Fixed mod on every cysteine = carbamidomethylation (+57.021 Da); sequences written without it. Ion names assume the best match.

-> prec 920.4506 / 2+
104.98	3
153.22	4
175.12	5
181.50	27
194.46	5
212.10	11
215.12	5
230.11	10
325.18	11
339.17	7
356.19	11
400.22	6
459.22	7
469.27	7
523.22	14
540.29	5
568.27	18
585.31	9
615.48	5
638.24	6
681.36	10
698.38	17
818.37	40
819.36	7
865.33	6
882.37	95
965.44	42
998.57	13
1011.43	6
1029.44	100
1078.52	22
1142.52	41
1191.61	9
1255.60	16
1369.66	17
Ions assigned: b3-18 (212.10), b3 (230.11), b4-18 (325.18), int LQN (356.19), int ASLQ (400.22), y4-64 (459.22), int LQNL (469.27), y4 (523.22), b6-17 (568.27), b6 (585.31), y5 (638.24), b7-17 (681.36), b7 (698.38), y7-64 (818.37), y7-17 (865.33), y7 (882.37), y8-64 (965.44), y8-18 (1011.43), y8 (1029.44), y9-64 (1078.52), y9 (1142.52), y10-64 (1191.61), y10 (1255.60), y11 (1369.66)
Best match: AASLQNLIFPFDNM(ox)DK [almost certain]
PTMs: oxidation on M14; Organism: Pisum sativum; Neutral mass: 1838.887 Da; Order not shown by the fragments: A1-S3, L4-Q5, P10-F11, N13-K16

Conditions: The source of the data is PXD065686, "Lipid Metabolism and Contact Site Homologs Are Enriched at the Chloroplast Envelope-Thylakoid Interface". Biological source: Lathyrus oleraceus. Pea chloroplasts were lysed, and membranes were separated on discontinuous then continuous sucrose gradients. Fractions were TCA-precipitated, gel-loaded and digested in-gel with trypsin. Peptides were run by nano-LC-MS/MS on a CSH C18 column with an Orbitrap Eclipse and searched with Mascot. Sample conditions: material: chloroplast membrane fraction; extract: sucrose gradient membrane fraction, in-gel tryptic digest. Peptides were generated by digestion with trypsin. Note that the instrument was Orbitrap Eclipse.